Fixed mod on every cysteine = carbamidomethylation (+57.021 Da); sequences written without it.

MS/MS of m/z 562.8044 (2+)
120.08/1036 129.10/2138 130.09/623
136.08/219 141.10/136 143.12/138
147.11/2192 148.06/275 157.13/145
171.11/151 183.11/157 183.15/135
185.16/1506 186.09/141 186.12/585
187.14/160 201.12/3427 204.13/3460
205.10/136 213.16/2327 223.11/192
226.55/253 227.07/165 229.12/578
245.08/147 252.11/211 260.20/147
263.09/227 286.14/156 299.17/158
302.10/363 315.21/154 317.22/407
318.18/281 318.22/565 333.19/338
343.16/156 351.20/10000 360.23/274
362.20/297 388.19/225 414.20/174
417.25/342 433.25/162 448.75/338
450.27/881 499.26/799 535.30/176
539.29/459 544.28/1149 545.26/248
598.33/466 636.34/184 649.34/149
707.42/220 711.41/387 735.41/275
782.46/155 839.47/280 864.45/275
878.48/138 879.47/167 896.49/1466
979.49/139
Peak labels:
129.10 → y1-H2O
130.09 → y1-NH3
147.11 → y1
186.09 → internal GGA
201.12 → a2
229.12 → b2
286.14 → b3
299.17 → internal LGGA
343.16 → b4
362.20 → y3
414.20 → b5
448.75 → y9^2
499.26 → y4
598.33 → y5
711.41 → y6
839.47 → y8
878.48 → y9-H2O
879.47 → y9-NH3
896.49 → y9
Plausible peptides:
- DLGGALVHNTK	99%
PTMs: none
Formula: C48H81N15O16
Monoisotopic mass: 1123.5986 Da
Explained intensity: 32%
Cleavages seen: 8 of 10
Measured neutral mass: 1123.594 Da
Order not fixed by the main ion series: D1-L2, N9-T10

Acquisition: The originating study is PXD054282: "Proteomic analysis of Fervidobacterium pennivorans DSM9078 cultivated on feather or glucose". The sample comes from Fervidobacterium pennivorans DSM 9078. Sample details: strain: DSM 9078; genome: CP003260. Digestion: trypsin. Data were collected on Orbitrap Exploris 480.